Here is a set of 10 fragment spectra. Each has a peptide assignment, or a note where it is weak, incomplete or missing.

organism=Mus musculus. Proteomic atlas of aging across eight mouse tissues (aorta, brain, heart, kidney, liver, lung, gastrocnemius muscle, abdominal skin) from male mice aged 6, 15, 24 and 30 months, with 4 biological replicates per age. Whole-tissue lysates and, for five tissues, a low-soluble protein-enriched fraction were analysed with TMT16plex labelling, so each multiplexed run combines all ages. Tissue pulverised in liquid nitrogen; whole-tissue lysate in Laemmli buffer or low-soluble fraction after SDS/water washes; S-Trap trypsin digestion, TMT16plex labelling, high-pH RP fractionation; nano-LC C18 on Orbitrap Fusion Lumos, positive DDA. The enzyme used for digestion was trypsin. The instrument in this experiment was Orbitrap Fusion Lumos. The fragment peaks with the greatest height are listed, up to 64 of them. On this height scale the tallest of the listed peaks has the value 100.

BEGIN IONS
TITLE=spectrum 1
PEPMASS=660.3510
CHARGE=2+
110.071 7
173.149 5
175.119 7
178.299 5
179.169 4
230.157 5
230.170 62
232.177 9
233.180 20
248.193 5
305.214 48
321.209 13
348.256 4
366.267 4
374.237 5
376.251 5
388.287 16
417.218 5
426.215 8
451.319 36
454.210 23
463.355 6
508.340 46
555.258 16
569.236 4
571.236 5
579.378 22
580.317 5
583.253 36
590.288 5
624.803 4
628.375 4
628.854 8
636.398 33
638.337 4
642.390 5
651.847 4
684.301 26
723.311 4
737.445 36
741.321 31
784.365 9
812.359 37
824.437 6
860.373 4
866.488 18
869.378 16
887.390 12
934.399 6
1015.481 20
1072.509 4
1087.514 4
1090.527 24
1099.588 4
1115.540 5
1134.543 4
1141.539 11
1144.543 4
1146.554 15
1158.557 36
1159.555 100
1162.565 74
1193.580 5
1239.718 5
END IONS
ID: [+304.2071]-C[+45.9877]ETGAGK[+304.2071] 0.90
Peak annotations: 305.214 whole tag; 426.215 a1; 451.319 y1; 454.210 b1; 508.340 y2; 555.258 a2; 579.378 y3; 583.253 b2; 636.398 y4; 684.301 b3; 723.311 b4-H2O; 737.445 y5; 741.321 b4; 784.365 a5; 812.359 b5; 866.488 y6; 869.378 b6

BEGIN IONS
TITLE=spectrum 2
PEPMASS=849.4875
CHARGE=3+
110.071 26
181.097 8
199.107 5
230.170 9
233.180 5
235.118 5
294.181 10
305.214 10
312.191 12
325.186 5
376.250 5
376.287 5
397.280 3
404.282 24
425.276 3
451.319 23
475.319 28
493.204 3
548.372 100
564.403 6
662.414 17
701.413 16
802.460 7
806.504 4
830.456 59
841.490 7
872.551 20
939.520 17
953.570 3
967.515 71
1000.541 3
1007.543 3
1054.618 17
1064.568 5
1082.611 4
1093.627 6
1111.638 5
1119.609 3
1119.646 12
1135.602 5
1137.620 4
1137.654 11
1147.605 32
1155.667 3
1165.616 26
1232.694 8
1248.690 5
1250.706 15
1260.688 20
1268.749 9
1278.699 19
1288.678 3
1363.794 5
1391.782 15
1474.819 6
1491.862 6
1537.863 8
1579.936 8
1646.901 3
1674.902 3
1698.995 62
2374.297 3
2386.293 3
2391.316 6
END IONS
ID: [TMTpro]-VAPEEHPTLLTE[Dehydrated]APLNPK[TMTpro] 0.80; else [TMTpro]-VAPEEHPTLLT[Dehydrated]EAPLNPK[TMTpro] 0.10
Peak annotations (top candidate): 110.071 immonium H; 181.097 int. PT-H2O; 199.107 int. PT; 235.118 int. HP; 294.181 int. PTL-H2O; 305.214 whole tag; 312.191 int. PTL; 325.186 int. PLN; 376.287 a1; 404.282 b1; 425.276 int. PTLL; 451.319 y1; 475.319 b2; 493.204 int. PEEH; 548.372 y2; 662.414 y3; 701.413 b4; 802.460 a5; 830.456 b5; 872.551 y5; 939.520 a6; 967.515 b6; 1054.618 y7; 1064.568 b7; 1137.620 a8; 1137.654 y8-H2O; 1147.605 b8-H2O; 1155.667 y8; 1165.616 b8; 1250.706 a9; 1260.688 b9-H2O; 1268.749 y9; 1278.699 b9; 1363.794 a10; 1391.782 b10; 1474.819 b11-H2O; 1579.936 y12; 1646.901 a13; 1674.902 b13; 1698.995 y13-H2O

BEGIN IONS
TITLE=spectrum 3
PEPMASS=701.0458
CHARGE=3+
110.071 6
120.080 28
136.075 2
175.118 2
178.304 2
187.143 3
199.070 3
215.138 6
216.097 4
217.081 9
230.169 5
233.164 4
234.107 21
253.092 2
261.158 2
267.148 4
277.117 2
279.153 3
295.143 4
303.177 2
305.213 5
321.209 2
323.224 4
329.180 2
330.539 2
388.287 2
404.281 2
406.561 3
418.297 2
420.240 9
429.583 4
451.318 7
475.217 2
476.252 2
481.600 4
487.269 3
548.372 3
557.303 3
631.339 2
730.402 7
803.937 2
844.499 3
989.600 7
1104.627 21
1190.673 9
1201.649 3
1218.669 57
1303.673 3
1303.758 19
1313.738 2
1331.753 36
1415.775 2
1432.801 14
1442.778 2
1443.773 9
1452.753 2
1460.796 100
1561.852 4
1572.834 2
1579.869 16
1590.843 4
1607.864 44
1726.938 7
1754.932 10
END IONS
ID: [TMTpro]-DHK[TMTpro]DNLEFFLTN 0.99
Matched intensity: 85%
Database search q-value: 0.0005
Cleavage: one end was not made by the enzyme
Peak annotations: 110.071 immonium H; 120.080 immonium F; 187.143 int. LT-CO; 215.138 int. LT; 216.097 y2-H2O; 217.081 y2-NH3; 233.164 int. FL-CO; 234.107 y2; 261.158 int. FL; 267.148 int. FF-CO; 277.117 int. EF; 279.153 b2^2; 295.143 int. FF; 305.213 whole tag; 329.180 y3-H2O; 420.240 b1; 476.252 y4-H2O; 557.303 b2; 989.600 b3; 1104.627 b4; 1190.673 a5; 1201.649 b5-NH3; 1218.669 b5; 1303.758 a6; 1313.738 b6-H2O; 1331.753 b6; 1432.801 a7; 1442.778 b7-H2O; 1443.773 b7-NH3; 1460.796 b7; 1579.869 a8; 1590.843 b8-NH3; 1607.864 b8; 1726.938 a9; 1754.932 b9

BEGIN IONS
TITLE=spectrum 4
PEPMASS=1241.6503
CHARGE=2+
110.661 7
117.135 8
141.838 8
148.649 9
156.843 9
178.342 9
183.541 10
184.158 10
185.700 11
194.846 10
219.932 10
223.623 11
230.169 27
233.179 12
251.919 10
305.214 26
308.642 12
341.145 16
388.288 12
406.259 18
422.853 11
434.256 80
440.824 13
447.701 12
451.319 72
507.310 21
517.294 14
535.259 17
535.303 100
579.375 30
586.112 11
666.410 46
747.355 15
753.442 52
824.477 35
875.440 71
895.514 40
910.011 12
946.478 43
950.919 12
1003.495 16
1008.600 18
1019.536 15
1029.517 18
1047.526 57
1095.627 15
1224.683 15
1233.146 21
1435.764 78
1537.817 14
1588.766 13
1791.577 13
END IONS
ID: [TMTpro]-ETPQN[Deamidated]ATPNESLAASSQK[TMTpro] 0.90; else [TMTpro]-ETPQ[Deamidated]NATPNESLAASSQK[TMTpro] 0.10
Matched intensity: 71%
Peak annotations (top candidate): 305.214 whole tag; 341.145 int. PQN[Deamidated]; 406.259 a1; 434.256 b1; 451.319 y1; 507.310 a2; 517.294 b2-H2O; 535.303 b2; 579.375 y2; 666.410 y3; 753.442 y4; 824.477 y5; 875.440 b5; 895.514 y6; 946.478 b6; 1008.600 y7; 1019.536 a7; 1029.517 b7-H2O; 1047.526 b7; 1095.627 y8; 1224.683 y9; 1435.764 y11

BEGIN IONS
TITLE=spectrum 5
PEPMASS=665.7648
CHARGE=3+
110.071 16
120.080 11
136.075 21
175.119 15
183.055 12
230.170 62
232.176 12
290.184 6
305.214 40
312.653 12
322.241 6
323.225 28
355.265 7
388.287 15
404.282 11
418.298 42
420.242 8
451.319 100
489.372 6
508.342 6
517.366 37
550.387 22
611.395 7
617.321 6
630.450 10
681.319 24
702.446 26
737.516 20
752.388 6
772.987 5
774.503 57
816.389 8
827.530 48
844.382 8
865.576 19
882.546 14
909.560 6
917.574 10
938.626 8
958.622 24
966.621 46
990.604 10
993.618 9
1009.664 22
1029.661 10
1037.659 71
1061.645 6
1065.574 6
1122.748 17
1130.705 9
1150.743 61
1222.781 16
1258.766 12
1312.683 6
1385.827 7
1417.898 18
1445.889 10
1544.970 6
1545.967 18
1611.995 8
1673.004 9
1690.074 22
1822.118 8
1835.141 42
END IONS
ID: [TMTpro]-K[TMTpro]QTALAE[Dehydrated]LVK[TMTpro] 0.90
Matched intensity: 51%
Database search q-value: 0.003
Peak annotations: 305.214 whole tag; 451.319 y1; 550.387 y2; 611.395 b6^2; 737.516 b1; 772.987 b9^2; 774.503 y4; 827.530 y5-H2O; 865.576 b2; 938.626 a3; 958.622 y6; 966.621 b3; 1009.664 a4; 1029.661 y7; 1037.659 b4; 1122.748 a5; 1130.705 y8; 1150.743 b5; 1258.766 y9; 1417.898 a8; 1445.889 b8; 1544.970 b9

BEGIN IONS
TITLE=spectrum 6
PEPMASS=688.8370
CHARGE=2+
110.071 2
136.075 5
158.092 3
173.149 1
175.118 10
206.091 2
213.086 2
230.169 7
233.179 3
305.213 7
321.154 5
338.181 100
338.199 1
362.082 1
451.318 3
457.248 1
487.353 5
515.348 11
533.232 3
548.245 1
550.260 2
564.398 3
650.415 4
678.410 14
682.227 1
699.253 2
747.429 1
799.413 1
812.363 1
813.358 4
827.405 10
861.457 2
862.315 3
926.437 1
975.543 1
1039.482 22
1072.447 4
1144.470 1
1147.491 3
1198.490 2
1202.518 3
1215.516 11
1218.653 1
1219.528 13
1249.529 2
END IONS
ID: [+304.2071]-PLYC[+45.9877]PDYR 0.80
Peak annotations: 136.075 immonium Y; 158.092 y1-NH3; 175.118 y1; 213.086 int. PD; 305.213 whole tag; 321.154 y2-NH3; 338.181 y2; 362.082 int. C[+45.9877]PD; 487.353 a2; 515.348 b2; 533.232 y4-NH3; 550.260 y4; 650.415 a3; 678.410 b3; 682.227 y5-NH3; 699.253 y5; 799.413 a4; 827.405 b4; 862.315 y6; 1039.482 b6

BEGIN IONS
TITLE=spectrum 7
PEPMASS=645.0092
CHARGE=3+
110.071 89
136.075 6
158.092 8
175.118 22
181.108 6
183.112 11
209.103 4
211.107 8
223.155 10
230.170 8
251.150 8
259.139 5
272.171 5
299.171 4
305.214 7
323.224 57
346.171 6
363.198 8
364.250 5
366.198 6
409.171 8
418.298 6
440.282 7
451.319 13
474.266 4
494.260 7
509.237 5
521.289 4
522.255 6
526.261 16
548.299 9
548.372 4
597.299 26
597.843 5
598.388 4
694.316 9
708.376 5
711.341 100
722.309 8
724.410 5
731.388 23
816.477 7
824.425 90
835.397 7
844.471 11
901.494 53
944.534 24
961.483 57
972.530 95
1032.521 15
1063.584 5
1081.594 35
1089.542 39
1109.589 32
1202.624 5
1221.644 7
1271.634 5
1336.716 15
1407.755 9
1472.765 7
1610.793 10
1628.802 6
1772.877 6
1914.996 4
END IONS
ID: [TMTpro]-EVES[Dehydrated]IGAHLNAYSTR 0.35; else [TMTpro]-E[Dehydrated]VESIGAHLNAYSTR 0.25; else [TMTpro]-EVE[Dehydrated]SIGAHLNAYSTR 0.25
Peak annotations (top candidate): 110.071 immonium H; 136.075 immonium Y; 158.092 y1-NH3; 175.118 y1; 181.108 int. AH-CO; 183.112 int. S[Dehydrated]I; 209.103 int. AH; 223.155 int. HL-CO; 251.150 int. HL; 259.139 y2-NH3; 299.171 int. LNA; 305.214 whole tag; 346.171 y3-NH3; 363.198 y3; 509.237 y4-NH3; 526.261 y4; 597.299 y5; 694.316 y6-NH3; 711.341 y6; 731.388 b4; 816.477 a5; 824.425 y7; 844.471 b5; 901.494 b6; 944.534 a7; 961.483 y8; 972.530 b7; 1032.521 y9; 1081.594 a8; 1089.542 y10; 1109.589 b8; 1202.624 y11; 1336.716 b10; 1407.755 b11

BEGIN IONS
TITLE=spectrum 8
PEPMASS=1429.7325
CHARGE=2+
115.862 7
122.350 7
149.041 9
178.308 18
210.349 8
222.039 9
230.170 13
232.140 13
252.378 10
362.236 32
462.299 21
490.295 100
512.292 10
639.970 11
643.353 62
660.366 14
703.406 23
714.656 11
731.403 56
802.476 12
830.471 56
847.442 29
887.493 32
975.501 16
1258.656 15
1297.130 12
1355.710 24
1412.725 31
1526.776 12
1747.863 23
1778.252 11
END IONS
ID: [TMTpro]-GQP[Oxidation]GAVGPQGYNGPP[Oxidation]GLQGFP[Oxidation]GLQGR 0.70
Peak annotations: 232.140 y2; 362.236 b1; 462.299 a2; 490.295 b2; 643.353 y6; 660.366 b4; 703.406 a5; 731.403 b5; 802.476 a6; 830.471 b6; 847.442 y8; 887.493 b7; 975.501 y9; 1258.656 y12; 1355.710 y13; 1412.725 y14; 1526.776 y15

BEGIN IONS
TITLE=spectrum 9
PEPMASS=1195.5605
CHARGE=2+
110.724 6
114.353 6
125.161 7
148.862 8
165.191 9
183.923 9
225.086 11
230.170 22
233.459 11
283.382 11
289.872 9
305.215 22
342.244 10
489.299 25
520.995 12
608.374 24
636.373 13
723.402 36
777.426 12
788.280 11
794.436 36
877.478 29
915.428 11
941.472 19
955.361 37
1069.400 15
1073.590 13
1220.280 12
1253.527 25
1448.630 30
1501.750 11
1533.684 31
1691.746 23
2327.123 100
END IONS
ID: [+304.2071]-PSFSAM[+15.9949]PVLANPAATAAC[+45.9877]C[+45.9877]R 0.90
Peak annotations: 305.215 whole tag; 489.299 b2; 608.374 a3; 636.373 b3; 723.402 b4; 794.436 b5; 877.478 b6-CH4SO; 941.472 b6; 955.361 y9; 1069.400 y10; 1073.590 b8-CH4SO; 1253.527 y12

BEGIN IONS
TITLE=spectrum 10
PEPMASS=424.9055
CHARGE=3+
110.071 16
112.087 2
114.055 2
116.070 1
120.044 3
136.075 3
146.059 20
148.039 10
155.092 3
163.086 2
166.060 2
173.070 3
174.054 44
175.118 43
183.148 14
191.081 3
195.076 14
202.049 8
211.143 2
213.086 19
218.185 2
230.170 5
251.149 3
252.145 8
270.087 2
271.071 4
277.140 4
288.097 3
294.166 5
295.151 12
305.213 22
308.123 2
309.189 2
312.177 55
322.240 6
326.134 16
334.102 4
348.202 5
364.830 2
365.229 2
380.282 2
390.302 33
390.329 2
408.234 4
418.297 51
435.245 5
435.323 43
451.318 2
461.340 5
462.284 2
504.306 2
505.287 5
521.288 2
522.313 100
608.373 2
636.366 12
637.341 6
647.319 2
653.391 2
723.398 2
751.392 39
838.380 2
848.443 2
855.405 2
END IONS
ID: [TMTpro]-IW[Dioxidation]DPIHR 0.90
Matched intensity: 66%
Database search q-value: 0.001
Peak annotations: 110.071 immonium H; 112.087 immonium R-NH3; 175.118 y1; 183.148 int. PI-CO; 211.143 int. PI; 213.086 int. DP; 251.149 int. IH; 294.166 y2-H2O; 295.151 y2-NH3; 305.213 whole tag; 312.177 y2; 334.102 int. W[Dioxidation]D; 348.202 int. PIH; 390.302 a1; 408.234 y3-NH3; 418.297 b1; 504.306 y4-H2O; 505.287 y4-NH3; 522.313 y4; 608.373 a2; 636.366 b2; 637.341 y5; 723.398 a3; 751.392 b3; 838.380 y6-NH3; 848.443 b4; 855.405 y6